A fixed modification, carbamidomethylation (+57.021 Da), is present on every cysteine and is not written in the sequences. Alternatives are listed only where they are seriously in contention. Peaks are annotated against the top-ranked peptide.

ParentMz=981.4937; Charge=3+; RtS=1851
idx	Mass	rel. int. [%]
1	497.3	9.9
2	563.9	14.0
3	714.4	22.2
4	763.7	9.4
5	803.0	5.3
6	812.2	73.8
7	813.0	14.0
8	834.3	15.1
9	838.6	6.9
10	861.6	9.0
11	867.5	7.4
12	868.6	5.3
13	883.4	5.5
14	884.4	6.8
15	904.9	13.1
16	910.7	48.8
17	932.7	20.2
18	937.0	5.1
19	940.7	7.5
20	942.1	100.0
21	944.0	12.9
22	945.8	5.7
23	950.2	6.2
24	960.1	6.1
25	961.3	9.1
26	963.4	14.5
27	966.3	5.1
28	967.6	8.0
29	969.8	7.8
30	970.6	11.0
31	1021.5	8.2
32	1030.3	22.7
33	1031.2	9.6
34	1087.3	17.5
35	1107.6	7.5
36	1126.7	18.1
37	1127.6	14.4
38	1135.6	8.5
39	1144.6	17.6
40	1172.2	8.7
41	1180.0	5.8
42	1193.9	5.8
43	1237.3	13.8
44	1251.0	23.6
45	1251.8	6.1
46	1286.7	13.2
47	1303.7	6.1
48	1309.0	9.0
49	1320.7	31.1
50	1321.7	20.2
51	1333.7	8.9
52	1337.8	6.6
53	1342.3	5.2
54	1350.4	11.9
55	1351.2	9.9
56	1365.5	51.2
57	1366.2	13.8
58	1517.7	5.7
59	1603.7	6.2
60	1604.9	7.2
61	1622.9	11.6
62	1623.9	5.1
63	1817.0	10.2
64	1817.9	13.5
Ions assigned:
| m/z | ion |
|---|---|
| 1126.7 | y9 |
| 563.9 | y9^2+ |
| 1622.9 | y14 |
| 812.2 | y14^2+ |
| 861.6 | y15^2+ +V |
| 961.3 | y17^2+ +SI |
| 1030.3 | y18^2+ +H |
| 1144.6 | y20^2+ +DI |
| 1193.9 | y21^2+ +V |
| 1251.0 | y22^2+ +N |
| 834.3 | y22^3+ |
| 1365.5 | y25^2+ +GGD |
| 910.7 | y25^3+ |
| 884.4 | b9 |
| 1021.5 | b10 +H |
| 1320.7 | b13 +SIV |
| 1817.0 | b18 |
| 1172.2 | b22^2+ |
| 1350.4 | b25^2+ +EVK |
| 1604.9 | y14-18 |
| 803.0 | y14-18^2+ |
| 1817.9 | y16-17 |
| 867.5 | b9-17 |
| 1303.7 | b13-17 |
| 763.7 | y13^2+ or y6 |
| 868.6 | b9-17 13C |
| 1127.6 | y9 13C |
| 1321.7 | b13 13C |
| 1623.9 | y14 13C |
Call: NVGGDNVDIHSIVPVGQDPHEYEVKPK 90%
Modifications: none | Formula: C129H200N36O43 | Intensity explained: 53% | Neutral mass: 2941.459 Da | Residues whose order the peaks leave open: N1-V2, G3-D5, D8-I9, S11-I12, P14-D18, P19-Y22, E23-K25, P26-K27

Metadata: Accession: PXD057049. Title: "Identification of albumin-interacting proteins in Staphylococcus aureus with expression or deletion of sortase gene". Species of origin: Staphylococcus aureus. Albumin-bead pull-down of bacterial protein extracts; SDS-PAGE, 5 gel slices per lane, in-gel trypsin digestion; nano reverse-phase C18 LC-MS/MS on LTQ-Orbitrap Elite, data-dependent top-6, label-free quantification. Conditions of this sample: genotype: wild type; treatment: albumin bait; extract: albumin pull-down. Protease: trypsin. Instrument used: LTQ Orbitrap Elite. Fragmentation used: CID. The fragment scans are low resolution (about ±0.5 m/z).